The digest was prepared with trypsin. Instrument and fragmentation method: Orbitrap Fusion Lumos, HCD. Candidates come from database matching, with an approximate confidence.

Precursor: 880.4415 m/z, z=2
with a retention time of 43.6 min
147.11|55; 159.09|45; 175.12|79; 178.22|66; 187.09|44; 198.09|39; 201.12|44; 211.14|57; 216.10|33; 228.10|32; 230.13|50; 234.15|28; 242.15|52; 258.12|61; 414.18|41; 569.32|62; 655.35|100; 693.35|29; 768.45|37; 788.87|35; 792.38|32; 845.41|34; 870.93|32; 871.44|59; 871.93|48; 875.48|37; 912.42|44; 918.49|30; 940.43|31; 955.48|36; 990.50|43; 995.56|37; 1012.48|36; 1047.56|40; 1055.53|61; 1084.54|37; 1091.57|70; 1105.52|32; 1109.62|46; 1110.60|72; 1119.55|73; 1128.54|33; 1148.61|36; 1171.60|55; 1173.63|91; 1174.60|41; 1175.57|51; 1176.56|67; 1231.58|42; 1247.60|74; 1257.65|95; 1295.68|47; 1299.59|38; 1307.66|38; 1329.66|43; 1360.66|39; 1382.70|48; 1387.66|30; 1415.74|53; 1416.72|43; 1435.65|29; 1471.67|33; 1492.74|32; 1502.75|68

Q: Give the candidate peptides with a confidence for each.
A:
* AWSSAFDNLIGNHISK (99%)

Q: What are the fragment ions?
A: 655.35 is y6, 1257.65 is y11, 1110.60 is y10, 1502.75 is y14, 258.12 is b2, 871.44 is prec-H2O++, 147.11 is y1, 1415.74 is y13, 230.13 is a2, 871.93 is prec-NH3++, 159.09 is imm W, 414.18 is b4-H2O, 995.56 is y9, 1105.52 is b10, 234.15 is y2

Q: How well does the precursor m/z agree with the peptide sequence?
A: m/z (calc) = 880.4417; error = -0.3 ppm.

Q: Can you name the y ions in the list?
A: y1, y2, y6, y9, y10, y11, y13 and y14.

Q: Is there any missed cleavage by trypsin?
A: Missed cleavages: none.